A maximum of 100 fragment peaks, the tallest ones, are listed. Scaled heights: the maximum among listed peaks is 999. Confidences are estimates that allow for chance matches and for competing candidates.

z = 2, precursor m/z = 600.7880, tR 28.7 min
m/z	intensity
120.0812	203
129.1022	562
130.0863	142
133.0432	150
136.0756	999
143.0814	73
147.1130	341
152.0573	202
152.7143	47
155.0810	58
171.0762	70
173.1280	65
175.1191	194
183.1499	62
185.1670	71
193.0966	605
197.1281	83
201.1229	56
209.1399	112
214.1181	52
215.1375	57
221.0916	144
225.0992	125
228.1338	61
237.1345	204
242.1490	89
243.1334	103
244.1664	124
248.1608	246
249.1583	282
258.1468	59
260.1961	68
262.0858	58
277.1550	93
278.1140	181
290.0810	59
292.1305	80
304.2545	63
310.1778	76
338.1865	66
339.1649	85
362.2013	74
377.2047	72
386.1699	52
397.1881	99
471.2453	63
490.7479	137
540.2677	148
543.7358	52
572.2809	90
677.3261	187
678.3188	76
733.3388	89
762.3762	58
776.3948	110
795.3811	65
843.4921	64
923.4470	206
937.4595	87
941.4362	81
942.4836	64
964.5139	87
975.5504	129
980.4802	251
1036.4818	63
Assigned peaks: {"147.1130": "y1", "248.1608": "y2", "377.2047": "y3", "540.2677": "y4", "677.3261": "y5", "339.1649": "y5++", "776.3948": "y6", "923.4470": "y7", "980.4802": "y8", "490.7479": "y8++", "572.2809": "y9++", "221.0916": "b2", "278.1140": "b3", "129.1022": "y1-H2O", "130.0863": "y1-NH3", "193.0966": "a2", "209.1399": "VH-CO internal", "237.1345": "VH internal", "120.0812": "imm. F", "136.0756": "imm. Y"}
Suggested sequence: GYGFVHYETK [0.99]
Formula: C57H77N13O16
Precursor neutral mass: 1199.561 Da

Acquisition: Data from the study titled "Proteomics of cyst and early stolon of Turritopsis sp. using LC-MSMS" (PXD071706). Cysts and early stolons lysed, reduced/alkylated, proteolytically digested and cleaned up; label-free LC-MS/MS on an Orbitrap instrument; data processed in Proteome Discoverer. The sample: organism: Turritopsis sp; material: cyst; treatment: mechanical injury. The peptides come from proteins digested with trypsin. Spectra were acquired by HCD fragmentation; the instrument was LTQ Orbitrap.